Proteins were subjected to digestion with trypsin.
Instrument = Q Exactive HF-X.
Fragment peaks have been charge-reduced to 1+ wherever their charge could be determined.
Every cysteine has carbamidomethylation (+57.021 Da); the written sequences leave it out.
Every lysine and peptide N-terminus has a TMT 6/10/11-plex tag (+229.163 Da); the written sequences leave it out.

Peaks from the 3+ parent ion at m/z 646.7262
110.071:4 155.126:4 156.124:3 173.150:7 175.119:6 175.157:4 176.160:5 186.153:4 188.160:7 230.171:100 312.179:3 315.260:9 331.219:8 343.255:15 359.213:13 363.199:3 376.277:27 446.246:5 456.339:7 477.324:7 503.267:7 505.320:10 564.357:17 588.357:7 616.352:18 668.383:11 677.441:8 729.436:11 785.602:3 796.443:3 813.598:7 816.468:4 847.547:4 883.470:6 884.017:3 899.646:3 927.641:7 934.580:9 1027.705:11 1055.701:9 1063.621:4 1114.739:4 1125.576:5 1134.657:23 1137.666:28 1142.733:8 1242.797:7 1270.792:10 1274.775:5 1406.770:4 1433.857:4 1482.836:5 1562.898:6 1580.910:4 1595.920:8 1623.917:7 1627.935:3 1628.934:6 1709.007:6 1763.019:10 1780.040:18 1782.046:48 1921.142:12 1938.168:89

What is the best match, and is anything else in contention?
LLKNQSQYEK
Confidence in the match: 99%

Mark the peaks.
230.171 cleaved tag, 315.260 a1, 343.255 b1, 376.277 y1, 456.339 b2, 505.320 y2, 668.383 y3, 785.602 a3, 796.443 y4, 813.598 b3, 883.470 y5, 899.646 a4, 927.641 b4, 1027.705 a5, 1055.701 b5, 1114.739 a6, 1125.576 y7, 1142.733 b6, 1242.797 a7, 1270.792 b7, 1433.857 b8, 1482.836 y8, 1562.898 b9, 1595.920 y9, 1938.168 precursor

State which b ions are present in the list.
b1, b2, b3, b4, b5, b6, b7, b8 and b9.

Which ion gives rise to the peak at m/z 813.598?
You are looking at b3 at m/z 813.598, which corresponds to the first 3 residues (LLK), charge 1+.

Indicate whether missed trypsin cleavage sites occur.
1, namely after K3.

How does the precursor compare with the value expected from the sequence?
Against the calculated m/z of 646.7258, the error is +0.7 ppm.